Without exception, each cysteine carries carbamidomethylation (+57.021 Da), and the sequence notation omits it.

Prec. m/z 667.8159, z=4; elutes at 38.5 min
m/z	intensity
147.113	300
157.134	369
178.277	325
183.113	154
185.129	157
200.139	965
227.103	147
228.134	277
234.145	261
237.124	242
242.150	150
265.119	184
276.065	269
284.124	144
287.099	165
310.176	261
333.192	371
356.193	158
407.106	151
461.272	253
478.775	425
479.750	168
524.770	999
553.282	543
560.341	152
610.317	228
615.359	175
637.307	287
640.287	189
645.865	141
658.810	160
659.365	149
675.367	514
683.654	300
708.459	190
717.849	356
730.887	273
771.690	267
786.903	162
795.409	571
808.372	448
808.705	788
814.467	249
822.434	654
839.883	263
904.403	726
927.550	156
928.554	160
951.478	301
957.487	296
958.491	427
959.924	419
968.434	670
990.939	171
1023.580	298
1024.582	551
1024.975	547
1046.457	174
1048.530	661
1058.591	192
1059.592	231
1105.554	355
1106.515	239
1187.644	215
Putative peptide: NLQTYLQEEDTRMQQADRDWK (very high, 99%)
Modifications: none
Calculated monoisotopic mass: 2667.2347 Da
Precursor error: -0.1 ppm
Intensity explained: 29%
Bond coverage: 10 of 20
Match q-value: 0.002
Matched peaks: 147.113 y1, 333.192 y2, 717.849 y11++, 839.883 y13++, 904.403 y14++, 968.434 y15++, 1024.975 y16++, 683.654 y16+++, 1106.515 y17++, 771.690 y18+++, 228.134 b2, 356.193 b3, 658.810 y10-NH3++, 959.924 y15-NH3++, 200.139 a2

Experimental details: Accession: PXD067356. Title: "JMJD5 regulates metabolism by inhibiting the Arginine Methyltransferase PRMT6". Species in the dataset: Homo sapiens and Mus musculus. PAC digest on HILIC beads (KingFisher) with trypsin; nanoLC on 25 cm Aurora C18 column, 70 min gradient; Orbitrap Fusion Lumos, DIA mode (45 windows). Recorded for this sample: genotype: JMJD5 catalytically dead mutant. The peptides result from digestion with trypsin. The fragmentation method was HCD, and the measurements were made on Orbitrap Fusion Lumos.